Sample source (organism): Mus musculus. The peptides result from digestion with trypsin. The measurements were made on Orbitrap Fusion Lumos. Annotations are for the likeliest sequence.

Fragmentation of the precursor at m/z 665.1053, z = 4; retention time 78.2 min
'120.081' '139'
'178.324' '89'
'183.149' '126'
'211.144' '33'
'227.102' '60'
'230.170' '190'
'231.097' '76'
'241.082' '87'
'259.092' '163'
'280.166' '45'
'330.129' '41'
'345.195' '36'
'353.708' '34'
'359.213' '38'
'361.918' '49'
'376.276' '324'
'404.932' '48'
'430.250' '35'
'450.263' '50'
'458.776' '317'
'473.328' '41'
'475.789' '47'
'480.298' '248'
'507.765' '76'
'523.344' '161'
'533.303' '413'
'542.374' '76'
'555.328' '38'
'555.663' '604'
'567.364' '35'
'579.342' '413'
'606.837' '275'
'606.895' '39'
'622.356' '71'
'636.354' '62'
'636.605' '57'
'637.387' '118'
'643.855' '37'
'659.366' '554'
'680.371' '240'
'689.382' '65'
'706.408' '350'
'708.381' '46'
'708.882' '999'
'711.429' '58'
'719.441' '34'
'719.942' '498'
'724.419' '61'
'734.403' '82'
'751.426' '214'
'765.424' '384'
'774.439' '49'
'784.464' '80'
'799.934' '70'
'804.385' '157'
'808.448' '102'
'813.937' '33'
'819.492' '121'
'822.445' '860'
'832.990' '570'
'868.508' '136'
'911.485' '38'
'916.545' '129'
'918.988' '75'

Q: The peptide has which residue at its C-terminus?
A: The residue is lysine (K).

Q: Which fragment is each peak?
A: {"imm(F)": 120.081, "int. PI-CO": 183.149, "int. PI": 211.144, "cleaved tag": 230.170, "y4-H3PO4 2+": 353.708, "b1": 359.213, "y1": 376.276, "b2": 430.250, "y6-H3PO4 2+": 458.776, "b4 2+": 475.789, "y6 2+": 507.765, "y2": 523.344, "b5 2+": 533.303, "b6 2+": 606.837, "int. YK(tmt)D": 636.354, "y3": 637.387, "b7 2+": 680.371, "y4-H3PO4": 706.408, "b8 2+": 708.882, "b9 2+": 765.424, "y4": 804.385, "b10-NH3 2+": 813.937, "y5-H3PO4": 819.492, "b10 2+": 822.445, "y6-H3PO4": 916.545}

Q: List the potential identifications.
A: (tmt)-EAYK(tmt)DFFGINPIS(ph)NFK(tmt) [99%]